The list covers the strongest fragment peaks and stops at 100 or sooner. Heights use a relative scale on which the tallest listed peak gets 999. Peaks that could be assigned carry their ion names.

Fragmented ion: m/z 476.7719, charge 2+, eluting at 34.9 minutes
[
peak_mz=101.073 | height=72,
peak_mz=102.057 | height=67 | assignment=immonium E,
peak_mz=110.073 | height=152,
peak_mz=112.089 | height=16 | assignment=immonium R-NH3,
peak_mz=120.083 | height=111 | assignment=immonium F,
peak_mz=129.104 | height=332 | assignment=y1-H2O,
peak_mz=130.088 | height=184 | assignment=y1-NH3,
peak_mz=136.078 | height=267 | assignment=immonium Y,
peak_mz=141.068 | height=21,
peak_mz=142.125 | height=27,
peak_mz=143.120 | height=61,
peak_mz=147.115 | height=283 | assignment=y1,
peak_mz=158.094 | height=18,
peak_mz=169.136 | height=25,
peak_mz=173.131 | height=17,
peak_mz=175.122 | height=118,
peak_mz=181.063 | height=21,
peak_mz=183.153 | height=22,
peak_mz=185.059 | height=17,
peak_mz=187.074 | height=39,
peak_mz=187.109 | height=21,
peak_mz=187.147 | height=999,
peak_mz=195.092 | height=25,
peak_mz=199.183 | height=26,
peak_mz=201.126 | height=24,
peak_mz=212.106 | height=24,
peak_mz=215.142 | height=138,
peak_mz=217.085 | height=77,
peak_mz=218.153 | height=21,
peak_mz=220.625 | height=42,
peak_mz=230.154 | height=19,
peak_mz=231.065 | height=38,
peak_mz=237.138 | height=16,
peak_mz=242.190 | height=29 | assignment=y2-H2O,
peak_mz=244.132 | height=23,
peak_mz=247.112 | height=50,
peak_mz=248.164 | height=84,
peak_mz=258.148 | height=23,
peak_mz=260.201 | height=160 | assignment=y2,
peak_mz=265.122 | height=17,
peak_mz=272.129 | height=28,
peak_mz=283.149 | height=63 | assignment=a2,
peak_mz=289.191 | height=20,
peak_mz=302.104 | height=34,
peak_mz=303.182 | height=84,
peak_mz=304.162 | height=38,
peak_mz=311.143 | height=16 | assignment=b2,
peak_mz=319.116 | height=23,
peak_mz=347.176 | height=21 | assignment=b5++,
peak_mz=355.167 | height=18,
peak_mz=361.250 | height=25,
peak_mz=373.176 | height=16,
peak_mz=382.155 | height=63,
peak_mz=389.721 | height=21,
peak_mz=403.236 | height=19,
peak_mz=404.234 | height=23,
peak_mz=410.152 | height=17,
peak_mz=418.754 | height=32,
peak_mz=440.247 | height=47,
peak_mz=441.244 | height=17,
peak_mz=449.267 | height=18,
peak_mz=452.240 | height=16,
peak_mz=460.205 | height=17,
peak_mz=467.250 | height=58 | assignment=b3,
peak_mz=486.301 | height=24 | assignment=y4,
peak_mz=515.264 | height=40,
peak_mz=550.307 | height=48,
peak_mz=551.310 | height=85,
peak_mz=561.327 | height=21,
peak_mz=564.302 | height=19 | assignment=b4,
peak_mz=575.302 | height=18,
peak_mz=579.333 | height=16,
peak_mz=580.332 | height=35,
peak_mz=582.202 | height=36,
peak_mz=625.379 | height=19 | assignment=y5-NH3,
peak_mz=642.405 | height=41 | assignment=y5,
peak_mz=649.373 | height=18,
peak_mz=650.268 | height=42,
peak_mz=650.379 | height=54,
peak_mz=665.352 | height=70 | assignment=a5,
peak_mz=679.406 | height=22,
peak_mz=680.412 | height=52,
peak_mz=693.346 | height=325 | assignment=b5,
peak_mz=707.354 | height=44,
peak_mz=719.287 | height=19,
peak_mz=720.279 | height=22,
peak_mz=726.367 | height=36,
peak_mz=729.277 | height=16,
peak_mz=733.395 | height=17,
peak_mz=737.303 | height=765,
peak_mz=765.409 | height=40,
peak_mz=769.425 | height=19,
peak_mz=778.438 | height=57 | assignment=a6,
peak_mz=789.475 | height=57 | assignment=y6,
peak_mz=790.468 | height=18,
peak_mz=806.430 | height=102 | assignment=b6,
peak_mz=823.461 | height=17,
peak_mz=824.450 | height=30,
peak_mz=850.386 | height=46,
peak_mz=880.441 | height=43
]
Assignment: YFRPELK
Estimated probability: 0.99
PTMs: none | Formula: C46H69N11O11 | Calculated mass: 951.5178 Da | Explained intensity: 34% | Bonds covered: 6 of 6 | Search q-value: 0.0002 | Order not fixed by the main ion series: none

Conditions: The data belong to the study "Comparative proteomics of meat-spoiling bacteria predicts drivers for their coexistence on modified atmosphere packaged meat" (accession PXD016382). Five meat-spoiling bacteria (Brochothrix thermosphacta and four lactic acid bacteria of the genera Carnobacterium and Leuconostoc) were grown in a meat simulation medium under constant aeration with air, 100% N2, 30% CO2/70% O2 or 30% CO2/70% N2. The study asks how oxygen and carbon dioxide reshape each species' proteome, using label-free quantitative proteomics of exponential-phase cells from triplicate cultures. Sample conditions: material: bacterial cells; medium: meat simulation medium; time: exponential growth phase. Proteolysis was carried out with trypsin. Setup: Q Exactive HF-X, HCD.